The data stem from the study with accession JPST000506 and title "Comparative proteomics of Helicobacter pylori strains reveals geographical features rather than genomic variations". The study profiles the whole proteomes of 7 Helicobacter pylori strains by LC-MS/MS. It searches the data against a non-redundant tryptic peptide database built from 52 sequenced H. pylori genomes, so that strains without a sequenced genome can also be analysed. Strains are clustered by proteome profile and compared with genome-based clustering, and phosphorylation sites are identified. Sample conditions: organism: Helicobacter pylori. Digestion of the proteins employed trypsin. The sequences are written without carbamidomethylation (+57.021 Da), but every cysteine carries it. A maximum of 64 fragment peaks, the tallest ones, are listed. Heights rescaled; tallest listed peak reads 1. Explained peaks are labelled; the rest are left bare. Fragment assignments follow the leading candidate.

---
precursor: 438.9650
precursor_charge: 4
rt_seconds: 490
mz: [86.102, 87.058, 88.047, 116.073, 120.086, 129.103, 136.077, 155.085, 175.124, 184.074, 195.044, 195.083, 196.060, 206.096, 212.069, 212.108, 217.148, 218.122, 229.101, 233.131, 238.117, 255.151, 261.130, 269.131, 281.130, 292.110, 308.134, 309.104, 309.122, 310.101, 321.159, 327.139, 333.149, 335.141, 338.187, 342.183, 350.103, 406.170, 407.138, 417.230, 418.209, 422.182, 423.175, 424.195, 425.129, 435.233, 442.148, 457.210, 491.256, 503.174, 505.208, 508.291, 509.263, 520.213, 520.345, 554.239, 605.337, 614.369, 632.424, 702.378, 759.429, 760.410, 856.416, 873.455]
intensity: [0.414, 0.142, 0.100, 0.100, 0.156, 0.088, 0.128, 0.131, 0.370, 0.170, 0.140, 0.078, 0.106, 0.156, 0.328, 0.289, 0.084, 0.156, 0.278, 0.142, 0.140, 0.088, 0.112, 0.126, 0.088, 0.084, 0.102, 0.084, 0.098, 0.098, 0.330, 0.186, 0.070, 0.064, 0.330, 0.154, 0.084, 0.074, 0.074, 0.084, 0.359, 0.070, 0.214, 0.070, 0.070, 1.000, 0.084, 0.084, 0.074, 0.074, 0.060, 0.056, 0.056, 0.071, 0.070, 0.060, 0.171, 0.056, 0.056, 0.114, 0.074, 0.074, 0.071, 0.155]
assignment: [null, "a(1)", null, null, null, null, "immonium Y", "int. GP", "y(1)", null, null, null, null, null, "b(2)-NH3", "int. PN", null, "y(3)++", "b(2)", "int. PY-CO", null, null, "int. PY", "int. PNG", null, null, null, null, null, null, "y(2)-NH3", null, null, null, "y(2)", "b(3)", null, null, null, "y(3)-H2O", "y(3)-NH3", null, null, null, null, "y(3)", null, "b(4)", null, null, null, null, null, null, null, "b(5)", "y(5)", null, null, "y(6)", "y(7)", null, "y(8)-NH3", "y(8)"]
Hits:
- NNIDPNDPNGPGLPYR: 0.99
Modified residues: none
Molecular formula: C75H113N23O26
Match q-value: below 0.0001